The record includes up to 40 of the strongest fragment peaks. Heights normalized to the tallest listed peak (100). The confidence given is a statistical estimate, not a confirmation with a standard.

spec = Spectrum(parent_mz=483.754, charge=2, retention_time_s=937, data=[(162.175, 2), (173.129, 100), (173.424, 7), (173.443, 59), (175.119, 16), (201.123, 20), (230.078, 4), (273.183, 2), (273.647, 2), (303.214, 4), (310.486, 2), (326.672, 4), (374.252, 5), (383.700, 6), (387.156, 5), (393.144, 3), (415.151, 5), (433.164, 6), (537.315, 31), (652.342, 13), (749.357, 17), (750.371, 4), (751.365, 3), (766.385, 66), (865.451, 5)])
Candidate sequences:
1. TVNDYAKR (99%)
Mods: none | Molecular formula: C41H67N13O14 | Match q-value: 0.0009 | Protein match: DNA gyrase subunit B (gyrB, Q18C89)
Assignments:
m/z 173.13: a2
m/z 175.12: y1
m/z 201.12: b2
m/z 230.08: internal-ND
m/z 303.21: y2
m/z 326.67: y5(2+)
m/z 374.25: y3
m/z 383.70: y6(2+)
m/z 393.14: internal-NDY
m/z 537.32: y4
m/z 652.34: y5
m/z 749.36: y6-NH3
m/z 766.39: y6
m/z 865.45: y7

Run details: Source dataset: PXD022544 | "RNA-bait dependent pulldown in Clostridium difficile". Derived from Clostridioides difficile 630. Recorded for this sample: strain: 630; material: cell lysate; extract: RNA-bait pull-down eluate (streptavidin beads). Protease: trypsin. Tandem mass spectra were obtained on Orbitrap Fusion by means of HCD fragmentation.